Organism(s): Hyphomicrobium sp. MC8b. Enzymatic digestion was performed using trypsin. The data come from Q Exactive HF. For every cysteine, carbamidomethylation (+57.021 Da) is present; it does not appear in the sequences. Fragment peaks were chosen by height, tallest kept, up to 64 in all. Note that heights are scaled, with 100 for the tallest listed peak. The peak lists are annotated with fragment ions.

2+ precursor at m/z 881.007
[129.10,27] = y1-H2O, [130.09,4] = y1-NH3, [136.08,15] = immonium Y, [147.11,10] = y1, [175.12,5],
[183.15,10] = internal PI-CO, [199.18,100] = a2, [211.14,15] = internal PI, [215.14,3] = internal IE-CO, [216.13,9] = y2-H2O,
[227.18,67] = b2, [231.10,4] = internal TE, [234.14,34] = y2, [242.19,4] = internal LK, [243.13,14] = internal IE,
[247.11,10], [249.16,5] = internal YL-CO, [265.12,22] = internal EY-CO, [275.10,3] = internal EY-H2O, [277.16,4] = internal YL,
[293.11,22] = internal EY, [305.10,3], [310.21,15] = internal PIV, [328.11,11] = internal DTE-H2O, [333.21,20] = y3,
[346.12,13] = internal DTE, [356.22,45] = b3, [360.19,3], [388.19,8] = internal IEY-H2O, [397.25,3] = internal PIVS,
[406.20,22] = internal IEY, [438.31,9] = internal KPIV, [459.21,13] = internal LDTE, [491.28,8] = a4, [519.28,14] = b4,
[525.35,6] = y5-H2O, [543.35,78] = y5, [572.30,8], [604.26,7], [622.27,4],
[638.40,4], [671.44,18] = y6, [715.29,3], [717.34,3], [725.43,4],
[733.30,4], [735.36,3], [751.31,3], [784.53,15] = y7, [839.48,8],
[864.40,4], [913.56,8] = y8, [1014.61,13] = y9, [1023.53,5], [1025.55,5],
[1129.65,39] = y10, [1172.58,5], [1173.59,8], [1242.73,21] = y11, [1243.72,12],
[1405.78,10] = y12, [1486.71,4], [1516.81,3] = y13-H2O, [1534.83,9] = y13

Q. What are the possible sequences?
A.
* LIEYLDTELKPIVSK (prob. 99%)

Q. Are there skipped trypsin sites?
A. There are none.

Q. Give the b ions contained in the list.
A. b2, b3 and b4.

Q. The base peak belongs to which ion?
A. It is a2 at m/z 199.18: the first 2 residues (LI), charge 1+, minus CO.

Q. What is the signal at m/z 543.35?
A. The m/z 543.35 peak is y5, meaning the last 5 residues (PIVSK), charge 1+.